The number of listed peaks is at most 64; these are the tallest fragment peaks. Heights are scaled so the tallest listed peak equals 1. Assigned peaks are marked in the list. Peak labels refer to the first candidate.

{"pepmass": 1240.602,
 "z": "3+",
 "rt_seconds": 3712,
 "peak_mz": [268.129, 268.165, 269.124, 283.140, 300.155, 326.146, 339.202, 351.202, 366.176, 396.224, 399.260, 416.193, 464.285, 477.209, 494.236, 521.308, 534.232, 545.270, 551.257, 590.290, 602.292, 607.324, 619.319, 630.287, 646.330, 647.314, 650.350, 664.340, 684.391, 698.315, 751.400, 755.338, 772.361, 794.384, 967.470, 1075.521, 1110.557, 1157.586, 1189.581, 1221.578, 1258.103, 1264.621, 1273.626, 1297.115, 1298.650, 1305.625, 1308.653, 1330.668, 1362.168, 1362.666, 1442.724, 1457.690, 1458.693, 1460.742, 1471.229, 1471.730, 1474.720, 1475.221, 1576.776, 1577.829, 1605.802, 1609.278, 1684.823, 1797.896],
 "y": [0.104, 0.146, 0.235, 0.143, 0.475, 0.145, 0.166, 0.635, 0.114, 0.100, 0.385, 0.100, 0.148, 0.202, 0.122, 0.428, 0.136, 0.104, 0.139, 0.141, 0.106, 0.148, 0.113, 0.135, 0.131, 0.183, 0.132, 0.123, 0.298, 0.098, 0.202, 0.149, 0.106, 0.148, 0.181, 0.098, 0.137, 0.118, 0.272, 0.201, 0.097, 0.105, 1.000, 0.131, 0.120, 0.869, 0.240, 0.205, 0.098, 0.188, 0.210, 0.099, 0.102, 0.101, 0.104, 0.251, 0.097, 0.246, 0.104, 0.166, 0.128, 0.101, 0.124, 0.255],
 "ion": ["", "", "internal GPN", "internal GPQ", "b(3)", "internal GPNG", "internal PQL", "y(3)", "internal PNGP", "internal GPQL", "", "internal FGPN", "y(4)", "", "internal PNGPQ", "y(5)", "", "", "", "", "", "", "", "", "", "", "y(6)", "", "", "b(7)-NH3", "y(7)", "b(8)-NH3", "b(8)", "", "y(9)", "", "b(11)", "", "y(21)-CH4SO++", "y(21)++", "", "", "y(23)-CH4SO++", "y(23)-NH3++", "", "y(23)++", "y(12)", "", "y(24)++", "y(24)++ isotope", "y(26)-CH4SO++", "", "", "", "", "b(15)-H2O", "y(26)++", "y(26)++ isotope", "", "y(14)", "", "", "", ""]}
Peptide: GELFGPNGPQLPAPNM(ox)LM(ox)MDRIPLMSETEGLFGK (less likely); or GELFGPNGPQLPAPNMLM(ox)M(ox)DRIPLMSETEGLFGK (less likely); or GELFGPNGPQLPAPNM(ox)LMM(ox)DRIPLMSETEGLFGK (less likely)
Source protein: 3-hydroxydecanoyl-[acyl-carrier-protein] dehydratase (fabA, B6ELS3)
Position in protein: 19-52
Organism: Aliivibrio salmonicida
Measured neutral mass: 3718.784 Da

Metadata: Origin (species): Aliivibrio salmonicida LFI1238. Conditions of this sample: strain: LFI1238; medium: minimal medium with 1% beta-chitin as sole carbon source; time: mid-exponential phase. Proteins were subjected to digestion with trypsin. Spectra were acquired by HCD fragmentation; the instrument was Q Exactive.